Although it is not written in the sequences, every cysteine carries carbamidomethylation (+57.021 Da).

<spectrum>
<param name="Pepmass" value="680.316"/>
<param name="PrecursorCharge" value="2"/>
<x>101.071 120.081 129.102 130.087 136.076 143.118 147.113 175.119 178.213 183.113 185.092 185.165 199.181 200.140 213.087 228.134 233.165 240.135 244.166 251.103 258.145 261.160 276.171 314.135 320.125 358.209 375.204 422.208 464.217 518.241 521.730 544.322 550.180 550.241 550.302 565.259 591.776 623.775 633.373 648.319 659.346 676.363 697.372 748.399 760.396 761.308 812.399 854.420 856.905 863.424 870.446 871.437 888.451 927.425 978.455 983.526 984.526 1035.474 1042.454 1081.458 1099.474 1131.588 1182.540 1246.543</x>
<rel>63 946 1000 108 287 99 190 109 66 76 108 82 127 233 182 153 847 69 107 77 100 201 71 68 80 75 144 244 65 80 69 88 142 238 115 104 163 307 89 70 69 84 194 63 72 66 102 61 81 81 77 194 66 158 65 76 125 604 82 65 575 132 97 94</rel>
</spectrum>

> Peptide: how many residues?
It has 11 residues.

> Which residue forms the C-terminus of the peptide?
The residue is lysine (K).

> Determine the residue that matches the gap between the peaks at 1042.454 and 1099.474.
Observed difference: 57.020. Matching residue: glycine (G). Residue mass: 57.021.

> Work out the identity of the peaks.
y(1) at 147.113; y(3) at 422.208; y(4) at 550.302; y(5) at 697.372; y(6) at 812.399; y(7) at 927.425; y(7)^2 at 464.217; y(8) at 1042.454; y(8)^2 at 521.730; y(9) at 1099.474; y(9)^2 at 550.241; y(10) at 1246.543; y(10)^2 at 623.775; b(2) at 261.160; y(1)-H2O at 129.102; y(1)-NH3 at 130.087; y(2)-NH3 at 258.145; y(3)-CH4SO at 358.209; y(5)-CH4SO at 633.373; y(6)-CH4SO at 748.399; y(7)-CH4SO at 863.424; y(8)-CH4SO at 978.455; y(9)-CH4SO at 1035.474; y(9)-H2O at 1081.458; y(9)-CH4SO^2 at 518.241; y(10)-CH4SO at 1182.540; y(10)-CH4SO^2 at 591.776; a(2) at 233.165; precursor-CH4SO^2 at 648.319; int FK at 276.171; int FGD at 320.125; immonium Q at 101.071; immonium F at 120.081

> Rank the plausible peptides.
LFGDDDFKM[Oxidation]QK (99%)